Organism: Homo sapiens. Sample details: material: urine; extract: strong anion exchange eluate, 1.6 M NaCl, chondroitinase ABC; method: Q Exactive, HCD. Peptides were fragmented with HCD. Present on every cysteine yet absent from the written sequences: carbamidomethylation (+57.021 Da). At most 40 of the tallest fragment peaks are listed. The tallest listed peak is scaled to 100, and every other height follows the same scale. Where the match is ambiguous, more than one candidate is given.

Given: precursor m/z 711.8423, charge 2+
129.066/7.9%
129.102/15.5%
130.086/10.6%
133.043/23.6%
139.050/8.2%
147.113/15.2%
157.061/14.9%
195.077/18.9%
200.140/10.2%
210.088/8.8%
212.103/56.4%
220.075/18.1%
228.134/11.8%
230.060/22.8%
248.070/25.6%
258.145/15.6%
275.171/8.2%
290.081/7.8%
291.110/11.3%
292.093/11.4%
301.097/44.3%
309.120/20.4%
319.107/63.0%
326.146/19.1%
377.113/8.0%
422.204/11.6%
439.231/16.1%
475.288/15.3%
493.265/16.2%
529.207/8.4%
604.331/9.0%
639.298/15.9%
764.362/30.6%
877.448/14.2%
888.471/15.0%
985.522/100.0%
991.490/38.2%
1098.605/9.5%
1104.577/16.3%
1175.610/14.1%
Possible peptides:
* CSALNLCESLQK (prob. 99%)
Formula: C57H99N17O21S2
Error: +4.0 ppm
Explained intensity: 59%
Bonds covered: 9 of 11
Source protein: Prosaposin (PSAP, P07602)
Position in protein: 132-143
Organism: Homo sapiens
Neutral mass: 1421.670 Da
Order not shown by the fragments: C1-S2, S9-L10
Assignments:
129.066/7.9% "?"
129.102/15.5% "y1-H2O"
130.086/10.6% "y1-NH3"
133.043/23.6% "a1"
139.050/8.2% "?"
147.113/15.2% "y1"
157.061/14.9% "?"
195.077/18.9% "?"
200.140/10.2% "internal LN-CO"
210.088/8.8% "?"
212.103/56.4% "?"
220.075/18.1% "a2"
228.134/11.8% "internal LN"
230.060/22.8% "b2-H2O"
248.070/25.6% "b2"
258.145/15.6% "y2-NH3"
275.171/8.2% "y2"
290.081/7.8% "internal CE"
291.110/11.3% "a3"
292.093/11.4% "?"
301.097/44.3% "b3-H2O"
309.120/20.4% "?"
319.107/63.0% "b3"
326.146/19.1% "?"
377.113/8.0% "internal CES"
422.204/11.6% "?"
439.231/16.1% "y7++"
475.288/15.3% "y4"
493.265/16.2% "?"
529.207/8.4% "b5-NH3"
604.331/9.0% "y5"
639.298/15.9% "?"
764.362/30.6% "y6"
877.448/14.2% "y7"
888.471/15.0% "?"
985.522/100.0% "?"
991.490/38.2% "y8"
1098.605/9.5% "?"
1104.577/16.3% "y9"
1175.610/14.1% "y10"